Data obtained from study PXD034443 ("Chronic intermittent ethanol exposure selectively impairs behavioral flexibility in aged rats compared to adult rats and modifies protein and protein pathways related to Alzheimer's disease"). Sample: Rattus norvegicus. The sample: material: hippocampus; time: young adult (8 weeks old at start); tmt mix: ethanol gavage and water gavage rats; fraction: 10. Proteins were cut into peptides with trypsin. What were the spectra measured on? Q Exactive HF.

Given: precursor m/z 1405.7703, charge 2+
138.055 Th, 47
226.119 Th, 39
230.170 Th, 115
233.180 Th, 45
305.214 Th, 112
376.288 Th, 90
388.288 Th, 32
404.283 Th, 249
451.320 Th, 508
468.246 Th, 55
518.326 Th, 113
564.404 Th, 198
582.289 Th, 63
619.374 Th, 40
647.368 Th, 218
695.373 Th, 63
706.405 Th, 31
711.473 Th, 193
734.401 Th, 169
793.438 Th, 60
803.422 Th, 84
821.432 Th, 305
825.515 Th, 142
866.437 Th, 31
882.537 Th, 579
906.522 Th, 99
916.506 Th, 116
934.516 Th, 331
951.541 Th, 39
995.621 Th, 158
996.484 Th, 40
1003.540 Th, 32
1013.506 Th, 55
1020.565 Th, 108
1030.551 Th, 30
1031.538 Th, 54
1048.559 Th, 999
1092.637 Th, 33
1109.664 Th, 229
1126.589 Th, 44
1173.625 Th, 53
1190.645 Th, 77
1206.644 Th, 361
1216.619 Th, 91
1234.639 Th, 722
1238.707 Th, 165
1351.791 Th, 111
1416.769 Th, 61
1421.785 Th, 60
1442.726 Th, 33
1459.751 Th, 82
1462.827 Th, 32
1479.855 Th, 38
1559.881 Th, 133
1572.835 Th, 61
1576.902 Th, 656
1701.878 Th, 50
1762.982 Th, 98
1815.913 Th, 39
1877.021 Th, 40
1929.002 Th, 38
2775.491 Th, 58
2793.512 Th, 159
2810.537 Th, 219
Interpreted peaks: 226.119: int PQ | 305.214: cleaved tag | 376.288: a1 | 404.283: b1 | 451.320: y1 | 468.246: int PQLE | 518.326: b2 | 564.404: y2 | 582.289: int PQLEN | 619.374: a3 | 647.368: b3 | 695.373: int PQLENI | 706.405: a4 | 711.473: y3 | 734.401: b4 | 793.438: a5 | 803.422: b5-H2O | 821.432: b5 | 825.515: y4 | 882.537: y5 | 906.522: a6 | 916.506: b6-H2O | 934.516: b6 | 995.621: y6 | 1020.565: a7 | 1030.551: b7-H2O | 1031.538: b7-NH3 | 1048.559: b7 | 1092.637: y7-NH3 | 1109.664: y7 | 1206.644: a8 | 1216.619: b8-H2O | 1234.639: b8 | 1238.707: y8 | 1351.791: y9 | 1442.726: b10-NH3 | 1459.751: b10 | 1462.827: y10-NH3 | 1479.855: y10 | 1559.881: y11-NH3 | 1572.835: b11 | 1576.902: y11 | 1701.878: b12 | 1762.982: y12 | 1815.913: b13 | 1877.021: y13 | 1929.002: b14 | 2810.537: precursor
Best hit: (tmtpro)-VNESSLNWPQLENIGNFIK(tmtpro) (confident)
Molecular formula: C115[13C]14H202N28[15N]4O37 | Precursor error: +0.0 ppm | Intensity explained: 90% | Backbone bonds with an ion: 18 of 18 | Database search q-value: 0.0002 | Residues whose order the peaks leave open: none